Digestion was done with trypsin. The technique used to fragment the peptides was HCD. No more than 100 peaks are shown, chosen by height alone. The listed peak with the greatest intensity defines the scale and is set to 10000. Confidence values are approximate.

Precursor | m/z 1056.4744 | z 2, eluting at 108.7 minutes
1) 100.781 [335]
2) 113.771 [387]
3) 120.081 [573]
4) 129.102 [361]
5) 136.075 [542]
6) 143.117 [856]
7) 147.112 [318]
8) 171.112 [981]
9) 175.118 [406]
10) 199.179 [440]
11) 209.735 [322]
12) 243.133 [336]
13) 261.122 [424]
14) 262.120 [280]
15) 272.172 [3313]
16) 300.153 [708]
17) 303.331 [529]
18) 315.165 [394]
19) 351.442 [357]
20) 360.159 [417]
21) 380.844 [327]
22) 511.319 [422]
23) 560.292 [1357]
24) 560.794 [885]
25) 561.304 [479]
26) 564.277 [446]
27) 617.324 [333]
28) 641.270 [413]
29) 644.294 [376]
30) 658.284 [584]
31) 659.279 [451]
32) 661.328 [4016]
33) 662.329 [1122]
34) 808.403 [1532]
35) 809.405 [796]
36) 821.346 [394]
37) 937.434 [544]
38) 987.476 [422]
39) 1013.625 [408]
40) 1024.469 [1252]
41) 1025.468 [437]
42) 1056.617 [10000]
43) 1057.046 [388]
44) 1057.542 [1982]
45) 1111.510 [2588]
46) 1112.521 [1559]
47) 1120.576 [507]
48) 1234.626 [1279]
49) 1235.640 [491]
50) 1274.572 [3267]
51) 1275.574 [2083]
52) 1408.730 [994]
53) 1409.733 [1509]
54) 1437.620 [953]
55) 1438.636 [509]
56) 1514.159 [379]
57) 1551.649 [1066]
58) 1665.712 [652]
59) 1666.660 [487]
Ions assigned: y1 +R = 175.118, y2 +P = 272.172, y4 +YE = 564.277, y5 +P = 661.328, y6 +F = 808.403, y7 +E = 937.434, y8 +S = 1024.469, y9 +S = 1111.510, y10 +Y = 1274.572, y11 +Y = 1437.620, y12 +N = 1551.649, y13 +N = 1665.712, b2 +GL = 171.112, b3 +E = 300.153, y5-NH3 = 644.294, b6-NH3 = 658.284, b7-NH3 = 821.346, a2 = 143.117, int. LE = 243.133, int. PY = 261.122, int. FN = 262.120, immonium F = 120.081, immonium Y = 136.075, y5 iso1 = 662.329, y6 iso1 = 809.405, y8 iso1 = 1025.468, y9 iso1 = 1112.521, y10 iso1 = 1275.574
Best hit: GLEFNNYYSSEFPYEPR 0.99
Elemental formula: C98H130N22O31 | Calculated mass: 2110.9272 Da | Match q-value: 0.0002